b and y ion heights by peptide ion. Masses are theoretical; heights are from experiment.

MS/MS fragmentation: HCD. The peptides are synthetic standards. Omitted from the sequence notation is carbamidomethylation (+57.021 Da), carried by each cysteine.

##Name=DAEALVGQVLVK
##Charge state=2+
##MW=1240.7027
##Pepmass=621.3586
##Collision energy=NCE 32
      Mass      Abund        ion
   147.113        332         y1
   187.071       1000         b2
   246.181         66         y2
   316.114        280         b3
   322.211         14      y6 2+
   359.265         70         y3
   387.151        266         b4
   428.287         13      y8 2+
   458.334         50         y4
   463.805          8      y9 2+
   500.235         80         b5
   528.327          5     y10 2+
   586.392         16         y5
   599.304         18         b6
   643.414        210         y6
   656.325          7         b7
   742.482        114         y7
   784.384          5         b8
   855.566         61         y8
   883.452         10         b9
   926.603         35         y9

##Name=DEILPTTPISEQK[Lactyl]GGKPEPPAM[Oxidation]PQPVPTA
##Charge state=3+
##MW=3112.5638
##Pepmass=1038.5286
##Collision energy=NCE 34
      Mass      Abund        ion
   191.103        185         y2
   245.077        747         b2
   288.155       1000         y3
   358.161        593         b3
   471.245         80         b4
   484.277         92         y5
   568.298         17         b5
   669.345         28         b6
   709.388         60         y7
   738.382         15     y14 2+
  1067.528         14     y20 2+
  1121.566         46        y11
  1196.604         18        b11
  1324.663         16        b12
  1524.779         19        b13

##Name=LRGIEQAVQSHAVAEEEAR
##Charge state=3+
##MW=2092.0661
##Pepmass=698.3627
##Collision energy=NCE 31
      Mass      Abund        ion
   175.119        692         y1
   188.103        316      y3 2+
   246.156        649         y2
   317.146       1000      y5 2+
   375.199         50         y3
   384.722         55      b7 2+
   434.256         37      b8 2+
   498.285        202      b9 2+
   504.241        170         y4
   506.246        113      y9 2+
   541.801         45     b10 2+
   549.762        317     y10 2+
   569.341         24         b5
   610.331        217     b11 2+
   613.792         62     y11 2+
   633.284        102         y5
   663.326        118     y12 2+
   695.383        446     b13 2+
   697.399         90         b6
   704.321        618         y6
   730.902        162     b14 2+
   768.436        406         b7
   803.389        793         y7
   859.945        125     b16 2+
   867.505        396         b8
   874.427        544         y8
   912.448         90     y17 2+
   924.466        142     b17 2+
   995.563        124         b9
  1011.485        135         y9
  1082.595        316        b10
  1098.517        203        y10
  1226.576        134        y11

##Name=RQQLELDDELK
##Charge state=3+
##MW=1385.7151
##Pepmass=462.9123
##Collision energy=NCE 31
      Mass      Abund        ion
   147.113        794         y1
   207.116        104      b3 2+
   260.197         58         y2
   285.167         78         b2
   328.180         38      b5 2+
   384.722         15      b6 2+
   389.239       1000         y3
   413.226        298         b3
   431.214          5      y7 2+
   504.266         76         y4
   526.310        103         b4
   619.293        120         y5
   655.352         55         b5
   732.377        140         y6
   861.420         44         y7
   974.504          4         y8

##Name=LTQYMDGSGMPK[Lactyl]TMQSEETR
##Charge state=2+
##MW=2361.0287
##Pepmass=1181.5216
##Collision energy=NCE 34
      Mass      Abund        ion
   175.119         82         y1
   215.139         34         b2
   276.167        125         y2
   343.198         86         b3
   405.209         70         y3
   506.261         41         b4
   621.284        120         y5
   749.342        109         y6
   752.328         22         b6
   880.383        111         y7
   981.431        156         y8
  1181.547         72         y9
  1278.599       1000        y10
  1409.640        104        y11
  1466.661        232        y12
  1553.693         54        y13
  1610.715        177        y14
  1725.742        134        y15
  1856.782         88        y16

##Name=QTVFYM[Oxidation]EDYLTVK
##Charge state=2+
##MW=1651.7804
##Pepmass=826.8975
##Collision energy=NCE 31
      Mass      Abund        ion
   147.113        505         y1
   230.114       1000         b2
   246.181        336         y2
   329.182        251         b3
   347.229        451         y3
   460.313        182         y4
   507.744         62      y8 2+
   589.276        217      y9 2+
   623.376        329         y5
   662.810        121     y10 2+
   738.403        203         y6
   867.446        305         y7
  1014.481        259         y8
  1177.545        322         y9
  1193.482         22         b9
  1324.613        183        y10
  1423.681         39        y11

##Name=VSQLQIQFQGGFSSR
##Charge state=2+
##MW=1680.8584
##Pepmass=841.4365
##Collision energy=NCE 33
      Mass      Abund        ion
   175.119       1000         y1
   187.108        118         b2
   315.166        179         b3
   428.250        116         b4
   610.294        184         y6
   738.353        185         y7
   885.421        417         y8
  1013.480        544         y9
  1126.564        521        y10
  1254.623        437        y11
  1367.707        163        y12

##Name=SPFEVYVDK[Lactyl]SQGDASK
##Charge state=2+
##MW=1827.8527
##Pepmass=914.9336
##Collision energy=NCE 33
      Mass      Abund        ion
   147.113        133         y1
   185.092        428         b2
   234.145        122         y2
   305.182        177         y3
   332.160        449         b3
   420.209         84         y4
   461.203       1000         b4
   477.230        355         y5
   560.271        346         b5
   605.289        173         y6
   692.321        458         y7
   705.333         61     b12 2+
   723.335        113         b6
   822.403         39         b7
   871.418         73     y15 2+
   892.437        433         y8
  1007.464        638         y9
  1106.532        513        y10
  1137.546         16         b9
  1269.596        939        y11
  1368.664        383        y12
  1497.707        196        y13
  1644.775         81        y14

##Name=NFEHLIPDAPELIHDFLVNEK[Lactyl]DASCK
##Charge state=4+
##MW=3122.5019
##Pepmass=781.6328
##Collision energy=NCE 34
      Mass      Abund        ion
   147.113        151         y1
   528.220        351         b4
   641.304        642         b5
   754.388       1000         b6
   828.409        107     y21 3+
   871.431        143     b15 2+
   944.965        307     b16 2+
  1001.507        132     b17 2+
  1489.769        107        b13

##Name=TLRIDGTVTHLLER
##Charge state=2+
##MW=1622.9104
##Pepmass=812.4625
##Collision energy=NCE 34
      Mass      Abund        ion
   175.119        893         y1
   215.139        109         b2
   371.240        326         b3
   484.324       1000         b4
   599.351        876         b5

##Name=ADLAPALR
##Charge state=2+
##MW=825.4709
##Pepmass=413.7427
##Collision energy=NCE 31
      Mass      Abund        ion
   175.119        273         y1
   187.071        118         b2
   228.650        162      y4 2+
   264.169          8      y5 2+
   288.203         22         y2
   300.155        249         b3
   359.240         36         y3
   456.293       1000         y4
   527.330        272         y5
   640.414        211         y6
   755.441         46         y7